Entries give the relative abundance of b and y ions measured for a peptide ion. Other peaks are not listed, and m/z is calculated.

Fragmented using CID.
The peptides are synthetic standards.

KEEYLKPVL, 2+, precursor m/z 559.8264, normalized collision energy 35
- 231.170: 0.02 y2+
- 258.145: 0.05 b2+
- 275.629: 0.01 b4++
- 285.205: 0.01 y5++
- 328.223: 0.38 y3+
- 366.736: 0.01 y6++
- 387.187: 0.06 b3+
- 431.258: 0.02 y7++
- 444.745: 0.10 b7++
- 456.318: 0.20 y4+
- 494.279: 1.00 b8++
- 495.779: 0.03 y8++
- 550.251: 0.06 b4+
- 569.402: 0.03 y5+
- 663.335: 0.39 b5+
- 732.465: 0.12 y6+
- 791.430: 0.61 b6+
- 861.508: 0.23 y7+
- 888.483: 0.02 b7+
- 987.551: 0.04 b8+
- 990.551: 0.38 y8+

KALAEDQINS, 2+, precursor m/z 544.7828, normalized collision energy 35
- 200.139: 0.01 b2+
- 220.093: 0.18 y2+
- 257.155: 0.01 b5++
- 313.223: 0.08 b3+
- 314.669: 0.02 b6++
- 333.177: 0.04 y3+
- 378.698: 0.02 b7++
- 384.261: 0.10 b4+
- 435.240: 0.07 b8++
- 461.235: 0.05 y4+
- 492.261: 1.00 b9++
- 513.303: 0.30 b5+
- 576.262: 0.11 y5+
- 628.330: 0.11 b6+
- 705.305: 0.05 y6+
- 756.389: 0.26 b7+
- 776.342: 0.08 y7+
- 869.473: 0.95 b8+
- 889.426: 0.03 y8+
- 960.463: 0.01 y9+
- 983.516: 0.05 b9+

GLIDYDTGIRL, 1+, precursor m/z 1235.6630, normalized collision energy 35
- 399.224: 0.01 b4+
- 401.287: 0.01 y3+
- 458.309: 0.03 y4+
- 559.356: 0.79 y5+
- 562.287: 0.01 b5+
- 674.383: 0.03 y6+
- 677.314: 0.01 b6+
- 778.362: 0.01 b7+
- 835.383: 0.03 b8+
- 837.446: 1.00 y7+
- 948.467: 0.02 b9+
- 952.473: 0.04 y8+
- 1065.557: 0.02 y9+
- 1104.568: 0.20 b10+
- 1178.642: 0.01 y10+

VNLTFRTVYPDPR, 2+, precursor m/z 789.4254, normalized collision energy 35
- 272.172: 0.35 y2+
- 327.203: 0.01 b3+
- 366.214: 0.01 b6++
- 387.199: 0.01 y3+
- 424.219: 0.01 y7++
- 428.250: 0.01 b4+
- 466.272: 0.01 b8++
- 484.251: 0.01 y4+
- 502.270: 0.01 y8++
- 575.319: 0.01 b5+
- 575.804: 0.01 y9++
- 596.330: 0.01 b10++
- 626.328: 0.01 y10++
- 647.315: 0.01 y5+
- 653.843: 0.01 b11++
- 682.870: 0.01 y11++
- 702.370: 0.01 b12++
- 731.420: 0.03 b6+
- 739.891: 0.01 y12++
- 746.383: 0.05 y6+
- 832.468: 0.01 b7+
- 847.431: 0.01 y7+
- 931.536: 0.01 b8+
- 1003.532: 0.01 y8+
- 1094.599: 0.03 b9+
- 1150.600: 0.01 y9+
- 1191.652: 0.01 b10+
- 1251.648: 0.01 y10+
- 1306.679: 1.00 b11+
- 1403.732: 0.01 b12+

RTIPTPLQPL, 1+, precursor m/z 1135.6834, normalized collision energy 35
- 357.213: 0.01 y3+
- 371.240: 0.08 b3+
- 468.293: 0.03 b4+
- 470.297: 0.02 y4+
- 567.350: 0.34 y5+
- 569.341: 0.18 b5+
- 666.393: 0.06 b6+
- 668.398: 0.01 y6+
- 765.451: 0.25 y7+
- 779.477: 0.55 b7+
- 878.535: 0.65 y8+
- 907.536: 1.00 b8+
- 979.582: 0.08 y9+
- 1004.589: 0.56 b9+

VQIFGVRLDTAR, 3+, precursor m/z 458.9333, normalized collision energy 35
- 174.106: 0.01 y3++
- 175.119: 0.02 y1+
- 228.134: 0.27 b2+
- 246.156: 0.01 y2+
- 288.161: 0.01 y5++
- 341.218: 0.07 b3+
- 347.204: 0.02 y3+
- 366.212: 0.03 y6++
- 400.742: 0.02 b7++
- 444.257: 0.16 y8++
- 488.287: 0.03 b4+
- 514.798: 0.01 b9++
- 517.791: 0.45 y9++
- 545.308: 0.01 b5+
- 565.322: 0.05 b10++
- 574.333: 1.00 y10++
- 600.840: 0.01 b11++
- 638.362: 0.18 y11++
- 644.377: 0.01 b6+
- 731.416: 0.01 y6+
- 830.484: 0.01 y7+
- 887.506: 0.01 y8+
- 913.562: 0.01 b8+
- 1129.636: 0.01 b10+

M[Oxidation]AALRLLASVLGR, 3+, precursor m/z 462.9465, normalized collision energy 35
- 173.116: 0.03 y3++
- 175.119: 0.09 y1+
- 219.080: 0.22 b2+
- 232.140: 0.17 y2+
- 266.166: 0.07 y5++
- 280.155: 0.04 b5++
- 290.117: 0.09 b3+
- 301.685: 0.03 y6++
- 336.697: 0.12 b6++
- 345.224: 0.53 y3+
- 358.227: 0.06 y7++
- 393.239: 0.41 b7++
- 403.201: 0.06 b4+
- 414.769: 0.14 y8++
- 428.757: 0.40 b8++
- 444.293: 1.00 y4+
- 472.273: 0.09 b9++
- 492.819: 0.10 y9++
- 521.807: 0.09 b10++
- 531.325: 0.42 y5+
- 549.361: 0.54 y10++
- 559.302: 0.11 b5+
- 578.350: 0.12 b11++
- 584.880: 0.89 y11++
- 602.362: 0.59 y6+
- 620.398: 0.22 y12++
- 672.386: 0.12 b6+
- 715.446: 0.04 y7+
- 785.470: 0.07 b7+
- 828.530: 0.01 y8+
- 856.507: 0.04 b8+
- 943.539: 0.02 b9+
- 1042.608: 0.01 b10+

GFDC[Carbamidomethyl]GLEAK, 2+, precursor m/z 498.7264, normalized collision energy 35
- 147.113: 0.03 y1+
- 205.097: 0.23 b2+
- 218.150: 0.18 y2+
- 259.153: 0.01 y5++
- 320.124: 0.16 b3+
- 339.168: 0.01 y6++
- 347.193: 0.23 y3+
- 396.681: 0.18 y7++
- 460.277: 0.05 y4+
- 470.216: 0.10 y8++
- 480.155: 0.31 b4+
- 517.298: 0.23 y5+
- 537.176: 0.02 b5+
- 650.260: 0.16 b6+
- 677.329: 0.30 y6+
- 779.303: 0.22 b7+
- 792.356: 1.00 y7+
- 850.340: 0.13 b8+
- 939.424: 0.01 y8+